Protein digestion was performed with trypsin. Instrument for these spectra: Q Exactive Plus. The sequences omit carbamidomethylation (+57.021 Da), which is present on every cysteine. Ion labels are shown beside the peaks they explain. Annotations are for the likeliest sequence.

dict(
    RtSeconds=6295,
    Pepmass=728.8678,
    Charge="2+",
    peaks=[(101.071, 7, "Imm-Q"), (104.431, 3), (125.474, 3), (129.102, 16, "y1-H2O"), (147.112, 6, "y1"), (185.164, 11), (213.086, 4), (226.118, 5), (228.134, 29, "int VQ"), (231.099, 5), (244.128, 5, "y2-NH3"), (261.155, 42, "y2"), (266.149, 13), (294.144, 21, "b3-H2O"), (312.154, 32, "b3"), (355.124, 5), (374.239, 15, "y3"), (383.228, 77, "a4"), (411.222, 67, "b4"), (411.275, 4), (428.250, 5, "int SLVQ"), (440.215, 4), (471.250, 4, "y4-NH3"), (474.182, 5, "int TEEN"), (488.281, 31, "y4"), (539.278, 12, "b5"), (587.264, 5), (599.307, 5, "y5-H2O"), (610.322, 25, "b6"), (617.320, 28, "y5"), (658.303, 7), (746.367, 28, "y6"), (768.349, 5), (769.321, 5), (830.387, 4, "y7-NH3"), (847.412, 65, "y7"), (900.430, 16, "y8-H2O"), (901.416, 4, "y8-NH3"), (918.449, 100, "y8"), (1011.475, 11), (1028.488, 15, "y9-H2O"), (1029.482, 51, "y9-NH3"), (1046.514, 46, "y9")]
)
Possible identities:
#1 [Gln->pyro-Glu]-QSLVQATEENLNK, probability 0.99
Chemical formula: C61H101N17O24
Monoisotopic mass: 1455.7205 Da
Matched intensity: 89%
Backbone bonds with an ion: 10 of 12
Neutral mass: 1455.721 Da